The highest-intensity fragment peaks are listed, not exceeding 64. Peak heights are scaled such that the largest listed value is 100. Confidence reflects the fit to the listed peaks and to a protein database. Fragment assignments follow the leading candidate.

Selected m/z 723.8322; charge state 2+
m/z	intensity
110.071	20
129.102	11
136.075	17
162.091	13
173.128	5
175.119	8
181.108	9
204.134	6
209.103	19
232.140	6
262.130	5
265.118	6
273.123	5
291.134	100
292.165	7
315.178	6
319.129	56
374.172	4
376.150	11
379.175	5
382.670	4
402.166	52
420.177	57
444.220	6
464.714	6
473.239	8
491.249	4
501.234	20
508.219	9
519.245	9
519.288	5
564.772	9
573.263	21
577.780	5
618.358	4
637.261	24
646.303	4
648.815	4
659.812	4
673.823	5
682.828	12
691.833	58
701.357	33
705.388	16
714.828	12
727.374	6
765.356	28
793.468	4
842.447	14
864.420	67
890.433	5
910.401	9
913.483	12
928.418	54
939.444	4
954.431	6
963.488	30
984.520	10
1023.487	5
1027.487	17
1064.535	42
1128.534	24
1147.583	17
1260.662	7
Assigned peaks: 175.12 (y1); 232.14 (y2); 379.18 (y3); 508.22 (y4); 637.26 (y5); 765.36 (y6); 928.42 (y7); 464.71 (y7++); 1027.49 (y8); 1128.53 (y9); 564.77 (y9++); 646.30 (y10++); 319.13 (b2); 420.18 (b3); 519.25 (b4); 939.44 (b7); 315.18 (y3-CH4SO); 444.22 (y4-CH4SO); 573.26 (y5-CH4SO); 701.36 (y6-CH4SO); 864.42 (y7-CH4SO); 910.40 (y7-H2O); 963.49 (y8-CH4SO); 1064.54 (y9-CH4SO); 402.17 (b3-H2O); 501.23 (b4-H2O); 291.13 (a2); 491.25 (a4); 691.83 (p-CH4SO++); 714.83 (p-H2O++); 265.12 (internal-YT); 292.17 (internal-YK); 136.08 (immonium Y)
Candidates, best first: {"[+26.0157]-EYTVYKEEM[+15.9949]GR": "90%"}
PTMs: an acetaldehyde adduct on the N-terminus and oxidation on M9
Theoretical neutral mass: 1445.6497 Da
Precursor error: +0.1 ppm
Intensity explained: 76%
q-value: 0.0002

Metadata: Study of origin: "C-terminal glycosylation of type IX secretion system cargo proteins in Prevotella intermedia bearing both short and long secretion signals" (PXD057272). The sample originates from Prevotella intermedia ATCC 25611 = DSM 20706. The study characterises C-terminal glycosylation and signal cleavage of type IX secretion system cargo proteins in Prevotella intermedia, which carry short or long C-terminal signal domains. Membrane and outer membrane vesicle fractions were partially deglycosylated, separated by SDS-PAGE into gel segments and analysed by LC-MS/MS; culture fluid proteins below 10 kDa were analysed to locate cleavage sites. Recorded for this sample: strain: ATCC 25611; medium: brain-heart infusion and tryptic soy broth with hemin, vitamin K and cysteine; time: 24 h growth. Proteins were proteolysed with trypsin. Measurements were performed with Orbitrap Fusion Lumos as the instrument.